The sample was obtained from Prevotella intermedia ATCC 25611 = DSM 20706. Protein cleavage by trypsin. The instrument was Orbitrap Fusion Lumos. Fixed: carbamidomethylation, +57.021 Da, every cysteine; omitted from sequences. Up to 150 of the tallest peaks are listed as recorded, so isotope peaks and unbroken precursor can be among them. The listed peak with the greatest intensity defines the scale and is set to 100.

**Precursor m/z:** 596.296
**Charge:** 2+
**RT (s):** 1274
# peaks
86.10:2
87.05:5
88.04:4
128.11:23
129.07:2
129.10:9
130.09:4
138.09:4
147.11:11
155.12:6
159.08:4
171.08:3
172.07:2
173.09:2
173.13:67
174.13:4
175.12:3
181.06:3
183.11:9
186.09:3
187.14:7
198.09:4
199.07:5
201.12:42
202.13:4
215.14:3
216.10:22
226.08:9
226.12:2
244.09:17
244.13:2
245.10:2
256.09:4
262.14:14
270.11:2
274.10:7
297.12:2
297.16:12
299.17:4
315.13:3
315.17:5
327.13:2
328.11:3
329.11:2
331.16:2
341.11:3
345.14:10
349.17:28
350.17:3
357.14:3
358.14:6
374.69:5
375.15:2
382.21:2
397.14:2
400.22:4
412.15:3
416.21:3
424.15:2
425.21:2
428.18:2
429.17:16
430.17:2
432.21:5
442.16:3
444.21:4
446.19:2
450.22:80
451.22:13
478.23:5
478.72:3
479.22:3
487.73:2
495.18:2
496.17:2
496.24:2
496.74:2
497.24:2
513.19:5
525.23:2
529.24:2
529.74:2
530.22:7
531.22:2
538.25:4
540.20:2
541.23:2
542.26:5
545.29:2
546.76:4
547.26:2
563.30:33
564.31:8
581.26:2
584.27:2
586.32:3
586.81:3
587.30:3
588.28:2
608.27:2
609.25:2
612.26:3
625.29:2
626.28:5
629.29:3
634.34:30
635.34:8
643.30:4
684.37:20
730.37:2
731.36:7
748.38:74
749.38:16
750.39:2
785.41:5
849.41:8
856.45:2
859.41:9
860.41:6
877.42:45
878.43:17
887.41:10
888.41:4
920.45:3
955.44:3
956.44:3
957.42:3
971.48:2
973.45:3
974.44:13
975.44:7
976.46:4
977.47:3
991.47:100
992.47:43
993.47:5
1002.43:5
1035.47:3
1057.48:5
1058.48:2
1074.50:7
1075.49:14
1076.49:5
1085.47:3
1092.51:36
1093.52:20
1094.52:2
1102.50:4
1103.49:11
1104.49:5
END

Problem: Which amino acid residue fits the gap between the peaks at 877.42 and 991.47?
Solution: Gap 114.05: asparagine (N), residue mass 114.04.

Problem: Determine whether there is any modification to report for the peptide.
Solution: No reportable modification.

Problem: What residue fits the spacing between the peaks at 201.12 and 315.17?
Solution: The match is asparagine (N): gap 114.05, residue mass 114.04.

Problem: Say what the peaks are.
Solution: y1 (147.11), y2 (262.14), y3 (349.17), y4 (450.22), y5 (563.30), y6 (634.34), y7 (748.38), y8 (877.42), y9 (991.47), y9²⁺ (496.24), y10 (1092.51), y10²⁺ (546.76), b2 (201.12), b3 (315.17), b4 (444.21), b6 (629.29), y1-H2O (129.10), y1-NH3 (130.09), y2-H2O (244.13), y3-H2O (331.16), y4-H2O (432.21), y5-H2O (545.29), y7-H2O (730.37), y7-NH3 (731.36), y8-H2O (859.41), y9-H2O (973.45), y9-NH3 (974.44), y9-NH3²⁺ (487.73), y10-H2O (1074.50), y10-NH3 (1075.49), y10-NH3²⁺ (538.25), b2-H2O (183.11), b3-H2O (297.16), b5-NH3 (541.23), b6-NH3 (612.26), a2 (173.13), a4 (416.21), precursor-H2O²⁺ (587.30), internal-NA (186.09), internal-IT-CO (187.14), internal-TN-H2O (198.09), internal-IT (215.14), internal-TN (216.10), internal-NE-H2O (226.08), internal-NE (244.09), internal-ENA-H2O (297.12), internal-NAI (299.17), internal-ENA (315.13), internal-NEN (358.14), internal-NAIT (400.22), internal-NENA (429.17), L/I immonium (86.10), N immonium (87.05), D immonium (88.04), a2+i (174.13), b2+i (202.13), internal-NE+i (245.10), y3+i (350.17), internal-NENA+i (430.17), y4+i (451.22), y9²⁺+i (496.74), y9²⁺+2i (497.24), y10²⁺+i (547.26), y5+i (564.31), y6+i (635.34), y7+i (749.38), y7+2i (750.39), y8-H2O+i (860.41), y8+i (878.43), y9-NH3+i (975.44), y9+i (992.47), y9+2i (993.47), y10-NH3+i (1076.49), y10+i (1093.52), y10+2i (1094.52)

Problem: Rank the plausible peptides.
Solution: VTNENAITSDK
Assignment confidence: confident
Probably co-isolated: ASDATPTM[+15.9949]VER (2+), giving b2 (159.08), y1 (175.12), b3 (274.10), b4 (345.14), b5 (446.19), y7 (849.41), y8 (920.45), y9 (1035.47)